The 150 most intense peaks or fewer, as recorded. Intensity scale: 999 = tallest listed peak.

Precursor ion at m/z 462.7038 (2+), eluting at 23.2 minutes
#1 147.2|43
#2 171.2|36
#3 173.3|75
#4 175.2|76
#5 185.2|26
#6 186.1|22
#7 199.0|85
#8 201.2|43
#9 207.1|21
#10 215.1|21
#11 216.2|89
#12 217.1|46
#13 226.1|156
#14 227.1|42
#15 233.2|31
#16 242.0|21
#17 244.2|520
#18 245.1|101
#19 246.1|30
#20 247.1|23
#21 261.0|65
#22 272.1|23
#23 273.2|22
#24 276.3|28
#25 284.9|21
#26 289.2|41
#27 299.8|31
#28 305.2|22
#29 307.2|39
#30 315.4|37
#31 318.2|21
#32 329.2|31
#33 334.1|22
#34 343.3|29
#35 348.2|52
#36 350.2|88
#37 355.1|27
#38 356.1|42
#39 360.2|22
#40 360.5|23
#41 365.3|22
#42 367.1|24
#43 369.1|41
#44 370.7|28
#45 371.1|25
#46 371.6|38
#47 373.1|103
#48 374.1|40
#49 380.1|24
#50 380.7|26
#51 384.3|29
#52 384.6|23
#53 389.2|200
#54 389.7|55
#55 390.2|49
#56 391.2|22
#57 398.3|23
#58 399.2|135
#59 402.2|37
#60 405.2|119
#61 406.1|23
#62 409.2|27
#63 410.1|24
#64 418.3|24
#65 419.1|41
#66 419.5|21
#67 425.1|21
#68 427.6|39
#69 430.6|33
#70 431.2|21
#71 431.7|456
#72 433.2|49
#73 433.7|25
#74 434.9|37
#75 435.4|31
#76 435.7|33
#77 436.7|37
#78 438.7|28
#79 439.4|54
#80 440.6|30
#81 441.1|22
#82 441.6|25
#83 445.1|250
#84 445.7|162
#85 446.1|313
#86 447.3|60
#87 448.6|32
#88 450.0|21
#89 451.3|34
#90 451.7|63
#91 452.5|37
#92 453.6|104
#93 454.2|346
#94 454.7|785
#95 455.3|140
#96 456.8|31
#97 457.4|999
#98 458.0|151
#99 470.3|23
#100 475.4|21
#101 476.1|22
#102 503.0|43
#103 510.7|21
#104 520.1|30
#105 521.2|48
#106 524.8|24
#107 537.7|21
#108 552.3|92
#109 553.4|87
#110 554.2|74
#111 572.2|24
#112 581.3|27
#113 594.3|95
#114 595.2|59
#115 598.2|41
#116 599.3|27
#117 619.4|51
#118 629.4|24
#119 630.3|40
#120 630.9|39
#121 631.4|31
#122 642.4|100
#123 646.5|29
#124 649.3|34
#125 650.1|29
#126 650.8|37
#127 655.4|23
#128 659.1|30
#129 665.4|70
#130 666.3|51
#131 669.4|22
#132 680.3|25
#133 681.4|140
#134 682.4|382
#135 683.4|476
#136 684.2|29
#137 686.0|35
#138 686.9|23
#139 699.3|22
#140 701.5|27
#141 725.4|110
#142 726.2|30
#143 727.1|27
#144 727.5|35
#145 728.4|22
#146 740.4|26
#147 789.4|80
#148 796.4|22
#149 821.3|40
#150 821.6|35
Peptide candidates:
1) NEEFTER, probability 0.80
Fragment annotation: 216.2 = a2, 226.1 = b2-H2O, 244.2 = b2, 355.1 = b3-H2O, 356.1 = b3-NH3, 373.1 = b3, 405.2 = y3, 406.1 = y3 isotope, 454.2 = parent-H2O++, 454.7 = parent-NH3++, 552.3 = y4, 681.4 = y5

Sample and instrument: Biological source: Prymnesium parvum. Sample details: strain: 12B1; material: lyophilized cell pellet; extract: tryptic peptides (urea/SDS lysate). Digestion of the proteins employed trypsin. Acquisition: CID on Orbitrap Fusion. Fragments were measured at unit resolution, so match them within 0.5 m/z.